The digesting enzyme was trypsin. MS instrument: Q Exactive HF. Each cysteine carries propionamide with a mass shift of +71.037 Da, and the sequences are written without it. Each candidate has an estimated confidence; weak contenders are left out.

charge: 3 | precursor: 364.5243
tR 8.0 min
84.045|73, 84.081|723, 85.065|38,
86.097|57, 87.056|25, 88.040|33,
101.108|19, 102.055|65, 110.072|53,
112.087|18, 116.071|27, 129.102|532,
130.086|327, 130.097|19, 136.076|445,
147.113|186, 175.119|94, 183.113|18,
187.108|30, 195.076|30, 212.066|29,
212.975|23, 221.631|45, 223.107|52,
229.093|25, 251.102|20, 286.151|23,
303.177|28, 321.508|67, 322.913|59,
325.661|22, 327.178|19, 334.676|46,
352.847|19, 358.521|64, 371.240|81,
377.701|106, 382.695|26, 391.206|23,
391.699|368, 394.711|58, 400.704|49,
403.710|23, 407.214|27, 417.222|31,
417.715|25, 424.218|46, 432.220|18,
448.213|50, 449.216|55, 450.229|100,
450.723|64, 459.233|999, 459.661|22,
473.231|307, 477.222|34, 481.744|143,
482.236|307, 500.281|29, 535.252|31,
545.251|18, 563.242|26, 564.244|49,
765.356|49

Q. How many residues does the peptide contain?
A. The peptide has 9 residues.

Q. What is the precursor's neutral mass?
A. 1090.551 Da = 3 × (m/z − 1.00728).

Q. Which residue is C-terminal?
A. Lysine, symbol K.

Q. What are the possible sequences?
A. ERRPEGGYK
Assignment confidence: very strong

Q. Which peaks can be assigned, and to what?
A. 84.05 [immonium E-H2O], 84.08 [immonium K-NH3], 101.11 [immonium K], 102.06 [a1], 112.09 [immonium R-NH3], 129.10 [y1-H2O], 130.09 [y1-NH3], 136.08 [immonium Y], 147.11 [y1], 221.63 [b3(2+)], 286.15 [b2], 321.51 [y8(3+)], 325.66 [y6(2+)], 334.68 [b5(2+)], 358.52 [precursor-H2O(3+)], 382.70 [b7-H2O(2+)], 391.70 [b7(2+)], 394.71 [y7-H2O(2+)], 403.71 [y7(2+)], 424.22 [y4], 473.23 [b8(2+)], 535.25 [y5-H2O], 765.36 [b7-NH3]